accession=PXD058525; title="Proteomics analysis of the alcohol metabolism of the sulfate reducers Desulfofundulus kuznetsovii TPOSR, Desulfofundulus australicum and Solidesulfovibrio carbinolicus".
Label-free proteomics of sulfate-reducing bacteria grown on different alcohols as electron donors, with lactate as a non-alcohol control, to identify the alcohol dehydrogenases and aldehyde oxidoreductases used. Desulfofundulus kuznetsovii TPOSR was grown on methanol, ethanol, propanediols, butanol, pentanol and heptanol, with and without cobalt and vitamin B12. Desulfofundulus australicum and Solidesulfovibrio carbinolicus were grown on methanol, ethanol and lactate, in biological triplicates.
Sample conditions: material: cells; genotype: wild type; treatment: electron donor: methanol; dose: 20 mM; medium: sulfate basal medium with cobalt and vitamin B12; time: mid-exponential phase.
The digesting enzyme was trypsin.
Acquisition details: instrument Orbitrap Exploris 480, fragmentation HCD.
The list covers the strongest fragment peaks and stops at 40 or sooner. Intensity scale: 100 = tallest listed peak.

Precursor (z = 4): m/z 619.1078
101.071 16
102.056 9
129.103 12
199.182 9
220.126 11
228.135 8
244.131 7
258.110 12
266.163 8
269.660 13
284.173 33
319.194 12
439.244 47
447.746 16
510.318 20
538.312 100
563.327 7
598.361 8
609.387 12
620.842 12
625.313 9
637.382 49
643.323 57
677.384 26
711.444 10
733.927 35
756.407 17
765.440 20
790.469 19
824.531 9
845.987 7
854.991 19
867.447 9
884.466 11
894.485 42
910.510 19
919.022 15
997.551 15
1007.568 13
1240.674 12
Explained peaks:
| m/z | ion |
|---|---|
| 284.173 | y2 |
| 643.323 | y5 |
| 756.407 | y6 |
| 884.466 | y7 |
| 997.551 | y8 |
| 563.327 | y9²⁺ |
| 1240.674 | y10 |
| 620.842 | y10²⁺ |
| 677.384 | y11²⁺ |
| 733.927 | y12²⁺ |
| 790.469 | y13²⁺ |
| 854.991 | y14²⁺ |
| 919.022 | y15²⁺ |
| 439.244 | b4 |
| 220.126 | b4²⁺ |
| 538.312 | b5 |
| 269.660 | b5²⁺ |
| 637.382 | b6 |
| 319.194 | b6²⁺ |
| 765.440 | b7 |
| 894.485 | b8 |
| 447.746 | b8²⁺ |
| 1007.568 | b9 |
| 129.103 | y1-H2O |
| 266.163 | y2-H2O |
| 625.313 | y5-H2O |
| 867.447 | y7-NH3 |
| 845.987 | y14-H2O²⁺ |
| 910.510 | y15-NH3²⁺ |
| 510.318 | a5 |
| 609.387 | a6 |
| 228.135 | internal QV |
| 244.131 | internal DK |
| 258.110 | internal QE |
| 101.071 | imm Q |
| 102.056 | imm E |
Best hit: RGPQVVQELLIDKLQLPFDHK (99%)
Modified residues: none; Elemental formula: C113H185N31O31; Monoisotopic mass: 2472.3853 Da; Protein: L-aspartate oxidase (nadB, A0A4P6HL14); Neutral mass: 2472.402 Da; Residues the ladder does not order: R1-Q4, P17-D19, H20-K21